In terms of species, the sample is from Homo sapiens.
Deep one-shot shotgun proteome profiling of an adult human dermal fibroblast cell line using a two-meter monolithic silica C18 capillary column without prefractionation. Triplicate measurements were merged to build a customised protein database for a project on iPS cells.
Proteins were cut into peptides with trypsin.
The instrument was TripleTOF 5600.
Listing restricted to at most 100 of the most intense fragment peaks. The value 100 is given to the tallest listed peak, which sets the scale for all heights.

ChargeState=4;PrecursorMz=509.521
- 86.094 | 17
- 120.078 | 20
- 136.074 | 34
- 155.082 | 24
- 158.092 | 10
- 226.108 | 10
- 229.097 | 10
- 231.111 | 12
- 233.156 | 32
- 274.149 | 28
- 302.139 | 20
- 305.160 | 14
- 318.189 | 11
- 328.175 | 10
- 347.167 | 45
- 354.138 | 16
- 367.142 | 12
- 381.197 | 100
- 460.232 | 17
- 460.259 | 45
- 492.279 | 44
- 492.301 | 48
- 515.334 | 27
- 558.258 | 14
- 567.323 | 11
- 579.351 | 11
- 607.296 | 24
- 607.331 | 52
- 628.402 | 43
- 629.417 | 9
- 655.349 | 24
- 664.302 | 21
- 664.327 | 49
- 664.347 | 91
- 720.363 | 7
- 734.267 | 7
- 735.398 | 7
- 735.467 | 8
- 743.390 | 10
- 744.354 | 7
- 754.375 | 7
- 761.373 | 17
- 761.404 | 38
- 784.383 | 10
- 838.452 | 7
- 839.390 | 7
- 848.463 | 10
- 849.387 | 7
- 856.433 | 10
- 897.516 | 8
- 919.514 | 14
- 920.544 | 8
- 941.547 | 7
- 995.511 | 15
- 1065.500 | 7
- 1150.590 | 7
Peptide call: LFGAVEHLQLANSYGLFR
Confidence: probable, 90%
Monoisotopic mass: 2034.0687 Da; Matched intensity: 20%; Bonds covered: 5 of 17; Protein: Lipase maturation factor 2 (LMF2, Q9BU23); Position in protein: 439-456; Taxon: Homo sapiens; Order not shown by the fragments: L1-H7, L8-Q9, L10-A11, N12-S13, G15-R18
Peak assignments: 86.094 = imm. L/I, 120.078 = imm. F, 136.074 = imm. Y, 158.092 = y1-NH3, 305.160 = y2-NH3, 328.175 = y5^2, 492.301 = y4, 655.349 = y5, 754.375 = b7, 839.390 = y7-NH3, 848.463 = b16-H2O^2, 856.433 = y7, 995.511 = b9, 1150.590 = y10-H2O